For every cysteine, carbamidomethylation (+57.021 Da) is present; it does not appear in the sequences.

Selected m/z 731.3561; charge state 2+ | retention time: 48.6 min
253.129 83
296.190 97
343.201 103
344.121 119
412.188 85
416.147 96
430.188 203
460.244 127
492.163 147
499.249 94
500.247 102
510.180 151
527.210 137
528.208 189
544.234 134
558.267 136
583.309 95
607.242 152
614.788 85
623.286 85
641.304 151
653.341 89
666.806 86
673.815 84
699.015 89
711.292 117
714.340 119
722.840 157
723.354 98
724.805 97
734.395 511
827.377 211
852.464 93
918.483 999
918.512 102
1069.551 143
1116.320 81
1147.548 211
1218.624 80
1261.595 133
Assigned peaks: [(918.483, "y7"), (734.395, "y5"), (1147.548, "y9"), (430.188, "b4"), (722.840, "precursor-NH3²⁺"), (527.210, "b5-NH3"), (544.234, "b5"), (1261.595, "y10"), (344.121, "int. NDN"), (711.292, "b7-NH3")]
ID: SLNDNPSPWIYR (prob. 0.90)
Calculated monoisotopic mass: 1460.7048 Da
Intensity explained: 45%
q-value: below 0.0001
Organism: Homo sapiens
Order not fixed by the main ion series: S1-L2, P6-S7, P8-R12

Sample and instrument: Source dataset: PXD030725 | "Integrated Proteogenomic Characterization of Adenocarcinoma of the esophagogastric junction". Sample species: Homo sapiens. Experimental condition: material: esophagogastric junction tissue. Protease for the digest: trypsin. Instrument: autoflex.